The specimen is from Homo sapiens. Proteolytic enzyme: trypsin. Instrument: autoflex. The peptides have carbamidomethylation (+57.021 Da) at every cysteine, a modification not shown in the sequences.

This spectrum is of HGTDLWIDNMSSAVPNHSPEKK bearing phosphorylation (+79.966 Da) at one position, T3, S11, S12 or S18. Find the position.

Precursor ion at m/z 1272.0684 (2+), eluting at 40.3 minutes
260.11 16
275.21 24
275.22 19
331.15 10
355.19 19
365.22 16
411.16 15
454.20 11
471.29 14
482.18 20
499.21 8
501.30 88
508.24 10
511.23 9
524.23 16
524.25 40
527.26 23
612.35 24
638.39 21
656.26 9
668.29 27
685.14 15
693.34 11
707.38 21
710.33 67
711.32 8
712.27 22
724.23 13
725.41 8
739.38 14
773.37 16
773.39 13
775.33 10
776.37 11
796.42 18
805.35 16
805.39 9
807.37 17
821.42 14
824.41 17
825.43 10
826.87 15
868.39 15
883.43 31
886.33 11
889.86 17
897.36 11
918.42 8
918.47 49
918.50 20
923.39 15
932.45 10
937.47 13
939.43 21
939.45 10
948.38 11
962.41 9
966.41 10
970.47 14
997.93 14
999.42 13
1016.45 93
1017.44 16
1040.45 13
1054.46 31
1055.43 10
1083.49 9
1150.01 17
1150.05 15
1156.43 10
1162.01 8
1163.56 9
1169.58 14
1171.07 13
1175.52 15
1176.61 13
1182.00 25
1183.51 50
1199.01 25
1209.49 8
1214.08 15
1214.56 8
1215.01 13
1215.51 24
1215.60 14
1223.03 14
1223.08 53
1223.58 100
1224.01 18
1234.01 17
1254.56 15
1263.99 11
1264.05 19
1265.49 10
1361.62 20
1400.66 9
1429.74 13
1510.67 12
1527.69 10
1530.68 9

The location is S18: HGTDLWIDNMSSAVPNHS[+79.9663]PEKK. S18 accounts for y5 at 668.29, y6 at 805.35 and y8 at 1016.45, which S12 cannot do. There is a fit between y5 at 668.29, y6 at 805.35 and y8 at 1016.45 and S18, and none between y5 at 668.29, y6 at 805.35 and y8 at 1016.45 and S11. S18, not T3, is consistent with b6 at 710.33, y8 at 1016.45 and b10 at 1183.51.

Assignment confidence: firm
Explained peaks: 275.21 y2, 411.16 b4, 501.30 y4, 524.25 b5, 668.29 y5, 707.38 y6-H3PO4, 710.33 b6, 805.35 y6, 805.39 b7-H2O, 821.42 y7-H3PO4, 918.47 y8-H3PO4, 999.42 y8-NH3, 1016.45 y8, 1150.01 b21-H3PO4 2+, 1183.51 b10, 1199.01 b21 2+, 1223.08 parent-H3PO4 2+, 1223.58 parent-H3PO4 2+ 13C, 1510.67 b14-NH3, 1527.69 b14